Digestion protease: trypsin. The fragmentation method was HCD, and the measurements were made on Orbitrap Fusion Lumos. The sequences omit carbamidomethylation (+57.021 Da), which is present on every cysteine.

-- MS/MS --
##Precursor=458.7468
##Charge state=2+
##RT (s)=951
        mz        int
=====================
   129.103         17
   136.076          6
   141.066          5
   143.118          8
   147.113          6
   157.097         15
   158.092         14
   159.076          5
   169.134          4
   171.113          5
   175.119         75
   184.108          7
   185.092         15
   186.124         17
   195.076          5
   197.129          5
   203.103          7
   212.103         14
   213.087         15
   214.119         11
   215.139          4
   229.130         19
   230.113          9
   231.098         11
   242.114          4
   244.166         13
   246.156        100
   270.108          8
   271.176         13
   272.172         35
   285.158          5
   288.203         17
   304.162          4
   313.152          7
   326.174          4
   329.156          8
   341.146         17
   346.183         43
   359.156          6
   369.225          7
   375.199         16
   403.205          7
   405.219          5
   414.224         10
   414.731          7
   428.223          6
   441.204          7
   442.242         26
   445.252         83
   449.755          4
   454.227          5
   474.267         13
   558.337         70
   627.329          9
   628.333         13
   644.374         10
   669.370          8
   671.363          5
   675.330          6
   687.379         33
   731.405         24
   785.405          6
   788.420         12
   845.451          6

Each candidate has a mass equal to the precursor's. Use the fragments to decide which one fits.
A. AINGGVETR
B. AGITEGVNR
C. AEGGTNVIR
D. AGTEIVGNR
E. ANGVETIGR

D

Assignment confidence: 0.99
Marked peaks: 175.119: y1, 346.183: y3, 445.252: y4, 558.337: y5, 687.379: y6, 788.420: y7, 845.451: y8, 230.113: b3, 359.156: b4, 628.333: b7, 158.092: y1-NH3, 329.156: y3-NH3, 428.223: y4-NH3, 669.370: y6-H2O, 414.224: y8-H2O^2, 212.103: b3-H2O, 341.146: b4-H2O, 454.227: b5-H2O, 129.103: int(VG-CO), 141.066: int(GT-H2O), 157.097: int(VG), 159.076: int(GT), 203.103: int(TE-CO), 213.087: int(TE-H2O), 231.098: int(TE)